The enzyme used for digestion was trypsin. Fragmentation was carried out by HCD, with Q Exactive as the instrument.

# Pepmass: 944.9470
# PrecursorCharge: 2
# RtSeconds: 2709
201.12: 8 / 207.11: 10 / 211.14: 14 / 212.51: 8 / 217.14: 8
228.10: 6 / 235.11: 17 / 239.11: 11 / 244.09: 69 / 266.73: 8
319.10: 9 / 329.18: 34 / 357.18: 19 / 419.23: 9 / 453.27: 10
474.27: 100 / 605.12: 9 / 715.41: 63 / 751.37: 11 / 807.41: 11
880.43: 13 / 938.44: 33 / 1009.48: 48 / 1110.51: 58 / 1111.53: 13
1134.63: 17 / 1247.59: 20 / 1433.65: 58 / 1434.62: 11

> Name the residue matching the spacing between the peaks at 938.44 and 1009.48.
gap=71.04; residue=alanine (A); residue mass=71.04

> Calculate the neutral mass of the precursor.
M = (m/z − 1.00728) × 2 = 1887.879 Da.

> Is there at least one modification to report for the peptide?
No.

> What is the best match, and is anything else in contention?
{"AGDIVGEHTAMFADIGER": "99%"}

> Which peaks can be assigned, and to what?
474.27 -> y4 | 807.41 -> y7 | 938.44 -> y8 | 1009.48 -> y9 | 1247.59 -> y11 | 1433.65 -> y13 | 244.09 -> b3 | 357.18 -> b4 | 880.43 -> b9 | 329.18 -> a4 | 239.11 -> internal-HT